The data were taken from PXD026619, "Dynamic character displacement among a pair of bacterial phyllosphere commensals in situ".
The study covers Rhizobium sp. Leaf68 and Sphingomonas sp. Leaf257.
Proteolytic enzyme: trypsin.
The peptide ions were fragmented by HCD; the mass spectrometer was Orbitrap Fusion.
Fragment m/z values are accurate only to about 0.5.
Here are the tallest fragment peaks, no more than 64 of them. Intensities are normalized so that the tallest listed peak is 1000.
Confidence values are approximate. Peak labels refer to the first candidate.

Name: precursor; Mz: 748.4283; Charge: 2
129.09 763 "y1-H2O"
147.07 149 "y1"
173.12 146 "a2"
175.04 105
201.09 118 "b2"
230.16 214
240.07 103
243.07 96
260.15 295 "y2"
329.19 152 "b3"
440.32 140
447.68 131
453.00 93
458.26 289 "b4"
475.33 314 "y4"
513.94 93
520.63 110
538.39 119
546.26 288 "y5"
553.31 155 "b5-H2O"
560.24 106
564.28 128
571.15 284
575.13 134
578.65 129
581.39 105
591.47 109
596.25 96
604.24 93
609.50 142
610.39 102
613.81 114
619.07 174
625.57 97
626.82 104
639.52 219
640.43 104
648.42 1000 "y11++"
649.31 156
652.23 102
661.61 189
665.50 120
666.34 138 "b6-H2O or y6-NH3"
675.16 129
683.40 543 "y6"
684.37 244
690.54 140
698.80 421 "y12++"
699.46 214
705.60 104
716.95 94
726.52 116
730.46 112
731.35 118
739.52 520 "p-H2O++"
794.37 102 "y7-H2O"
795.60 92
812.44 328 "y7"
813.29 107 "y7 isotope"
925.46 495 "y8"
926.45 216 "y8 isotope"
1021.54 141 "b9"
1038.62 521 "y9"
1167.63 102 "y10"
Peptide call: VTKEILEHATNLK (confident, 99%)
Elemental formula: C66H114N18O21
Theoretical neutral mass: 1494.8406 Da
Matched intensity: 58%
Backbone bonds with an ion: 11 of 12
Neutral mass: 1494.842 Da